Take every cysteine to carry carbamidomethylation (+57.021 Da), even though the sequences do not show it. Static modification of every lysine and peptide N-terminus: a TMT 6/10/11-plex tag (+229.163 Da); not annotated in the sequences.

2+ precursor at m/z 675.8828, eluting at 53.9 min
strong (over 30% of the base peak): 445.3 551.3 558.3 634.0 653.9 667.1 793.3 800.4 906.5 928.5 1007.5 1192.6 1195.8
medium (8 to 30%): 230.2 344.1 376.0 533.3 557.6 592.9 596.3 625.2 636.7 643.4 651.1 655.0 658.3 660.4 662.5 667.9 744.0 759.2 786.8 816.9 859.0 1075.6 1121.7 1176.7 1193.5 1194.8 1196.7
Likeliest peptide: NTILEQFTR
Est. probability: 99%
PTMs: only the fixed ones
Calculated monoisotopic mass: 1349.7506 Da
Precursor error: +0.3 ppm
Share of listed intensity explained: 51%
Backbone bonds with an ion: 7 of 8
Species: Mus musculus
Observed mass: 1349.751 Da
Order taken from the database: L4-E5
Fragment ions: y4 (551.3); y6 (793.3); y7 (906.5); y8 (1007.5); b1 (344.1); b2 (445.3); b3 (558.3); b5 (800.4); b6 (928.5); b7 (1075.6); b8 (1176.7); y4-H2O (533.3); precursor-H2O²⁺ (667.1)

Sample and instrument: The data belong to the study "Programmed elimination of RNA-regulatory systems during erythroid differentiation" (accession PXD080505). Species listed for the study: Homo sapiens and Mus musculus. Conditions of this sample: material: sorted blood reticulocytes; method: TMT multiplexed, SPS-MS3 with FAIMS; fraction: BPRP fraction 12. enzyme=trypsin. Method used for fragmentation: CID. Fragment tolerance: 0.5 m/z.